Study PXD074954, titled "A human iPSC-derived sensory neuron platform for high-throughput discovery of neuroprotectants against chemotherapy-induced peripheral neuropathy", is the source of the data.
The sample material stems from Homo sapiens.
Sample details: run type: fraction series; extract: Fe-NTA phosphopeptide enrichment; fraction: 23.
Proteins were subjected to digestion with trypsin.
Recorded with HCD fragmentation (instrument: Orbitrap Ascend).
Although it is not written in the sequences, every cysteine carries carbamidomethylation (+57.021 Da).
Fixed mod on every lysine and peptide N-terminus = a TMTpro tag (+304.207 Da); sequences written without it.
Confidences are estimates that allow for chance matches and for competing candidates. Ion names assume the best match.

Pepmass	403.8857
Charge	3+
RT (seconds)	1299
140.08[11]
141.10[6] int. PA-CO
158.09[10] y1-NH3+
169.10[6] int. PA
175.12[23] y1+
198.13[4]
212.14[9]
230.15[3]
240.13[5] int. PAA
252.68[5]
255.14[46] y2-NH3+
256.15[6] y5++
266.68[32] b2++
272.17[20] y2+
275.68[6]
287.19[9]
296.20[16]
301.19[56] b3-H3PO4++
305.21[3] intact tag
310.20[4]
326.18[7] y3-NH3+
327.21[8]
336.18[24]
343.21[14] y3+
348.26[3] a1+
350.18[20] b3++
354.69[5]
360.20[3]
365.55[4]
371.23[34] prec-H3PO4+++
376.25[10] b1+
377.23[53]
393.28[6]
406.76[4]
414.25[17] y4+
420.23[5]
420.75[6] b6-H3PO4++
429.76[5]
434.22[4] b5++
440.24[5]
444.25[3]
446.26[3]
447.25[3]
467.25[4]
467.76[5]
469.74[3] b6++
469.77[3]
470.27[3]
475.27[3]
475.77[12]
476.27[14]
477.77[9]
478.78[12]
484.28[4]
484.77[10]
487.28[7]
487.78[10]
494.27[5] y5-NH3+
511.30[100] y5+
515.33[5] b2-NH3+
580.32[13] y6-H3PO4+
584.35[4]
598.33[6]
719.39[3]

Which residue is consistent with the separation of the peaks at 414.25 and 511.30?
The spacing of 97.05 matches proline (P), whose residue mass is 97.05.

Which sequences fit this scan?
ARS[+79.9663]PAAPR [firm]

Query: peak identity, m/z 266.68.
That's b2++ at m/z 266.68, in other words the first 2 residues (AR), charge 2+.

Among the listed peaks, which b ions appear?
b1, b2, b3, b5 and b6.

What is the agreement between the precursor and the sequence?
The computed m/z is 403.8857; the error is therefore +0.1 ppm.

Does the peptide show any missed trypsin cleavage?
1, located after R2.